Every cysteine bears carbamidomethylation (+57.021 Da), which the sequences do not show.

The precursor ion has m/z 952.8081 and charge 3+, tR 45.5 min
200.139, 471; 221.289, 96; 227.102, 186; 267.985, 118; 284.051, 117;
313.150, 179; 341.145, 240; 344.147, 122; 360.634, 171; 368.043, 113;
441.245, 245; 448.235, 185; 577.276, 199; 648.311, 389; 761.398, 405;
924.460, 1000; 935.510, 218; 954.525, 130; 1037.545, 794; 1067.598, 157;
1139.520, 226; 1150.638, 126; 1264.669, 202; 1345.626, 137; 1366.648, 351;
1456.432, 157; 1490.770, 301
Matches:
1. NLPSQKPVDEEEPENLLYLAEICR (probable, 90%)
Formula: C124H198N32O43S | Calculated monoisotopic mass: 2855.4011 Da | Error: +0.5 ppm | Matched intensity: 77% | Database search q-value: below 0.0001 | Taxon: Chaetomium thermophilum | Observed mass: 2855.402 Da
Ion assignments:
448.235,y3
577.276,y4
648.311,y5
761.398,y6
924.460,y7
1037.545,y8
1150.638,y9
1264.669,y10
1490.770,y12
1366.648,b12
200.139,a2
227.102,EP internal
313.150,PSQ internal
341.145,PEN internal
344.147,VDE internal
441.245,PSQK internal

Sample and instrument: Organism: Thermochaetoides thermophila. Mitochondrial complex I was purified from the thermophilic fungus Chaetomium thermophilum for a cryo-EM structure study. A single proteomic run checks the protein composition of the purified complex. Conditions of this sample: material: purified mitochondrial complex I. Protease for the digest: trypsin. The spectra come from Orbitrap Fusion Lumos, and fragmentation was by HCD.